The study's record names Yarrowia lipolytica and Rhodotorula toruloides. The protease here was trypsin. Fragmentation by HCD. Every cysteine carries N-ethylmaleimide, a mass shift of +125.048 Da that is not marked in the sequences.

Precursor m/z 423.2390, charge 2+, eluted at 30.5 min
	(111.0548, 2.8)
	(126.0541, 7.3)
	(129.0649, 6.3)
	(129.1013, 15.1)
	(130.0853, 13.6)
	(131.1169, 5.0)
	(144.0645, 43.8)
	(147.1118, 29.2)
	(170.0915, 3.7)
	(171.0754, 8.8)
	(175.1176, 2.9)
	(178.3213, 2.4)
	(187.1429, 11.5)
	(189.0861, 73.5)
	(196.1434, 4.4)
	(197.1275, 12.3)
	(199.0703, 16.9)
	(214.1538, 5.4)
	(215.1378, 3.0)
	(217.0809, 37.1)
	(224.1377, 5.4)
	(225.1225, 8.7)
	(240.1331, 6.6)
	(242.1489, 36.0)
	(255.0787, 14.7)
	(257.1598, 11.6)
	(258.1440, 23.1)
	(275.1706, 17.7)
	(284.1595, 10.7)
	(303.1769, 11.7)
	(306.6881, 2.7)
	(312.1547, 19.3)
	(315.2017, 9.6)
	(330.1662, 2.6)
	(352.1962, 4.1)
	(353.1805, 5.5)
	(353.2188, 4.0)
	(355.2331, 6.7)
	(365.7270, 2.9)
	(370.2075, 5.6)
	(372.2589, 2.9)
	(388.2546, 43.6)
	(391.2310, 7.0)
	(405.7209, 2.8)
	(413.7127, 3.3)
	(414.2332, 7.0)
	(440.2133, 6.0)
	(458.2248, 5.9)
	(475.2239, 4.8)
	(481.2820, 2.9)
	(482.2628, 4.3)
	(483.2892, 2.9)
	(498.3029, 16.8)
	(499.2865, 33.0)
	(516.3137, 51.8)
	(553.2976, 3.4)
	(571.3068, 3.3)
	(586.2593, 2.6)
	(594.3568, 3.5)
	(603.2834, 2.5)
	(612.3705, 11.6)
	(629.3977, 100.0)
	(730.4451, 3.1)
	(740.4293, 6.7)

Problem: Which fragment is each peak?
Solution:
| m/z | ion |
|---|---|
| 147.1118 | y1 +K |
| 275.1706 | y2 +Q |
| 388.2546 | y3 +L |
| 516.3137 | y4 +Q |
| 629.3977 | y5 +L |
| 315.2017 | y5^2 |
| 730.4451 | y6 +T |
| 365.7270 | y6^2 |
| 217.0809 | b2 +DT |
| 330.1662 | b3 +L |
| 458.2248 | b4 +Q |
| 571.3068 | b5 +L |
| 129.1013 | y1-H2O |
| 130.0853 | y1-NH3 |
| 257.1598 | y2-H2O |
| 258.1440 | y2-NH3 |
| 498.3029 | y4-H2O |
| 499.2865 | y4-NH3 |
| 612.3705 | y5-NH3 |
| 306.6881 | y5-NH3^2 |
| 199.0703 | b2-H2O |
| 312.1547 | b3-H2O |
| 440.2133 | b4-H2O |
| 553.2976 | b5-H2O |
| 189.0861 | a2 |
| 414.2332 | precursor-H2O^2 |
| 187.1429 | internal TL-CO |
| 197.1275 | internal TL-H2O |
| 214.1538 | internal LQ-CO |
| 215.1378 | internal TL |
| 242.1489 | internal LQ |
| 355.2331 | internal LQL |
| 370.2075 | internal QLQ |
| 483.2892 | internal LQLQ |

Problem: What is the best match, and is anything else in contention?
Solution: DTLQLQK (0.99)